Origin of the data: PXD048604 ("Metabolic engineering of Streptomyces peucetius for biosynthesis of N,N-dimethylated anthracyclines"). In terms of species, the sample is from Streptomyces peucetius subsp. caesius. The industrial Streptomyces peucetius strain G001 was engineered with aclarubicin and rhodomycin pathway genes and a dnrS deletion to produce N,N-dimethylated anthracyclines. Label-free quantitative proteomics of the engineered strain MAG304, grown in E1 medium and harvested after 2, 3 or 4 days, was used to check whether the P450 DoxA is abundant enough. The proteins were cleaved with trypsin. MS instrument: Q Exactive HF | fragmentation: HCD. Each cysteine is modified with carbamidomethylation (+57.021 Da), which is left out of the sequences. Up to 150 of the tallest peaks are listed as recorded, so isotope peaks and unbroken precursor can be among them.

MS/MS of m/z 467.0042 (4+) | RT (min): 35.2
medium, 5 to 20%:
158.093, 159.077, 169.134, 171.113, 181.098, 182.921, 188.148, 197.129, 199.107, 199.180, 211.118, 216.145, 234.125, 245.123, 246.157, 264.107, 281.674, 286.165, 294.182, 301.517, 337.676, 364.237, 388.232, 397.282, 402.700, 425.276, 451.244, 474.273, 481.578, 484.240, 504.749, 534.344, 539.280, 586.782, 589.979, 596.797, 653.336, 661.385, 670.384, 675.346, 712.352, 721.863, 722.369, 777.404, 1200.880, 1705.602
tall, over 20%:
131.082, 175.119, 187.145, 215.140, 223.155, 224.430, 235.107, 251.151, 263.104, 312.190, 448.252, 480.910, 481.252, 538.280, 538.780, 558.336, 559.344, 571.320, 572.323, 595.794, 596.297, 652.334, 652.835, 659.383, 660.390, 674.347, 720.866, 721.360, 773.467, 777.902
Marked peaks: 175.119 -> y1+, 448.252 -> y4+, 674.347 -> y6+, 337.676 -> y6++, 451.244 -> y8++, 538.280 -> y10++, 595.794 -> y11++, 652.334 -> y12++, 720.866 -> y13++, 480.910 -> y13+++, 777.404 -> y14++, 589.979 -> y16+++, 199.107 -> b2+, 312.190 -> b3+, 425.276 -> b4+, 281.674 -> b5++, 158.093 -> y1-NH3+, 245.123 -> y2-NH3+, 586.782 -> y11-H2O++, 712.352 -> y13-NH3++, 181.098 -> b2-H2O+, 294.182 -> b3-H2O+, 171.113 -> a2+, 397.282 -> a4+, 131.082 -> int(SA-CO), 159.077 -> int(SA), 187.145 -> int(TL-CO), 197.129 -> int(TL-H2O), 215.140 -> int(TL), 223.155 -> int(LH-CO), 251.151 -> int(LH), 364.237 -> int(LLH), 188.148 -> int(TL-CO) M+1, 216.145 -> int(TL) M+1, 538.780 -> y10++ M+1, 539.280 -> y10++ M+2, 596.297 -> y11++ M+1, 596.797 -> y11++ M+2, 652.835 -> y12++ M+1, 653.336 -> y12++ M+2, 675.346 -> y6+ M+1
Leading candidate: PTLLHLDSSARPESVSR (almost certain)
PTMs: none
Formula: C79H133N25O27
Monoisotopic mass: 1863.9803 Da
Precursor error: +4.0 ppm
Measured neutral mass: 1863.988 Da
Order not shown by the fragments: A10-R11, P12-E13, S14-S16